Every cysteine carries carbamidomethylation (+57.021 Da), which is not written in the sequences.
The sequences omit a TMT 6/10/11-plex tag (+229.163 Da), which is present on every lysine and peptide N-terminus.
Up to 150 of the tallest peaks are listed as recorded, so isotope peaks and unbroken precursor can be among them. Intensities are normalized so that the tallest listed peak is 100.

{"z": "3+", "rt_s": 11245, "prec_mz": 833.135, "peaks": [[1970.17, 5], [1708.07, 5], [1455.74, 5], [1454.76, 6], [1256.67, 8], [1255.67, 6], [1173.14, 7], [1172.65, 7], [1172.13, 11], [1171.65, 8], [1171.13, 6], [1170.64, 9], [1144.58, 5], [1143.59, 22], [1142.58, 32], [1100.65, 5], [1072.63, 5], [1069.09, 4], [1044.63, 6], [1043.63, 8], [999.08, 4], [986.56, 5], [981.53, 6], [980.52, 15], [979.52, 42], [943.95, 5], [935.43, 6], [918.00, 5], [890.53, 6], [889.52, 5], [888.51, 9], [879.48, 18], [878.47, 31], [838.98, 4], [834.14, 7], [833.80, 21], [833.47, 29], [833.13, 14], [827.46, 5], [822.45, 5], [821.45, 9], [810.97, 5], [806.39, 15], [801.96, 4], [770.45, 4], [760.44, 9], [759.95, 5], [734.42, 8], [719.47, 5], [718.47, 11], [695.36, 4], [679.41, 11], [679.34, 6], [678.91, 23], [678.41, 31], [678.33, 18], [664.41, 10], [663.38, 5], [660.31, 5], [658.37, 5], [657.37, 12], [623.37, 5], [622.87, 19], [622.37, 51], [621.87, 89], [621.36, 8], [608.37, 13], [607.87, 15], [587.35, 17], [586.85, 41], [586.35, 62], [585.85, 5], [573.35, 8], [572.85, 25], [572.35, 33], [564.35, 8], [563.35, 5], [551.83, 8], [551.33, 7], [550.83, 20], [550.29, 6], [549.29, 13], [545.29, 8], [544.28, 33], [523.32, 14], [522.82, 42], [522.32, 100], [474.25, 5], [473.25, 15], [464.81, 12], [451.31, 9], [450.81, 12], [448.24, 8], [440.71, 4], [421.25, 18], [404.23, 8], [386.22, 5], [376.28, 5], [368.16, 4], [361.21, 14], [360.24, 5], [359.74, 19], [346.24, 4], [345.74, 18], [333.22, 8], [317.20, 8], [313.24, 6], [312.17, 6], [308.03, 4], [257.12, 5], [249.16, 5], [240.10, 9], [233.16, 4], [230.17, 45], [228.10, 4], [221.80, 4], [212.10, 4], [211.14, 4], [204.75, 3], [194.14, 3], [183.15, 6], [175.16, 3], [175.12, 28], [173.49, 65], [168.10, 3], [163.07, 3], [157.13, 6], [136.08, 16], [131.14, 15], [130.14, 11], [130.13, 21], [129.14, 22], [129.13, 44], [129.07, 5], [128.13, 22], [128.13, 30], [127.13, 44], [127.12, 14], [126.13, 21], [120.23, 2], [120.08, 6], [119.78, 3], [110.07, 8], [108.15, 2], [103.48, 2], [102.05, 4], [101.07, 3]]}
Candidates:
  MKPLDGAALYTGSALEFVR [very high]
Modified residues: only the fixed ones
Chemical formula: C108[13C]8H187N25[15N]2O31S
Calculated monoisotopic mass: 2496.3816 Da
Share of listed intensity explained: 68%
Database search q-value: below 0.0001
Neutral mass: 2496.383 Da
Order not shown by the fragments: P3-L4, L15-E16, F17-V18
Fragment ions:
internal GA-CO	101.07
imm E	102.05
imm F	120.08
tag reporter	126.13
tag reporter	127.12
tag reporter	127.13
tag reporter	128.13
tag reporter	128.13
internal GA	129.07
tag reporter	129.13
tag reporter	129.14
tag reporter	130.13
tag reporter	130.14
tag reporter	131.14
imm Y	136.08
y1	175.12
internal PL-CO	183.15
internal PL	211.14
cleaved tag	230.17
a1	333.22
b2^2+	359.74
b2^2+ isotope	360.24
b1	361.21
y3-NH3	404.23
y3	421.25
b4^2+	464.81
b5^2+	522.32
b5^2+ isotope	522.82
b5^2+ 2nd isotope	523.32
b6^2+	550.83
b6^2+ isotope	551.33
b6^2+ 2nd isotope	551.83
b7^2+	586.35
b7^2+ isotope	586.85
b7^2+ 2nd isotope	587.35
b8^2+	621.87
b8^2+ isotope	622.37
b8^2+ 2nd isotope	622.87
b8^2+ 3rd isotope	623.37
y5	663.38
b9^2+	678.41
b9^2+ isotope	678.91
b9^2+ 2nd isotope	679.41
b2	718.47
b2 isotope	719.47
y6	734.42
b10^2+	759.95
b10^2+ isotope	760.44
y7	821.45
y7 isotope	822.45
p-NH3^3+	827.46
p^3+	833.13
p^3+ isotope	833.47
p^3+ 2nd isotope	833.80
p^3+ 3rd isotope	834.14
b12^2+	838.98
y8	878.47
y8 isotope	879.48
b14^2+	918.00
y9	979.52
y9 isotope	980.52
y9 2nd isotope	981.53
b5	1043.63
b5 isotope	1044.63
y18^2+	1069.09
b6	1100.65
y10	1142.58
y10 isotope	1143.59
y10 2nd isotope	1144.58
y11	1255.67
y11 isotope	1256.67
y14	1454.76

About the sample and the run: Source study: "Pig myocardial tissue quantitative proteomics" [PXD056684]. This sample is of Sus scrofa domesticus origin. The study asks how low cumulative doses of doxorubicin affect the myocardium of pigs with pre-existing left ventricular pressure overload from aortic banding. Sixteen pigs were split into control, doxorubicin, banding and banding plus doxorubicin groups, and the heart tissue was analysed by TMT10plex quantitative proteomics, with groups mixed within each multiplex run. Sample conditions: strain: Large White; material: myocardial tissue. Proteolytic enzyme: trypsin. Data were collected with HCD fragmentation on Orbitrap Fusion.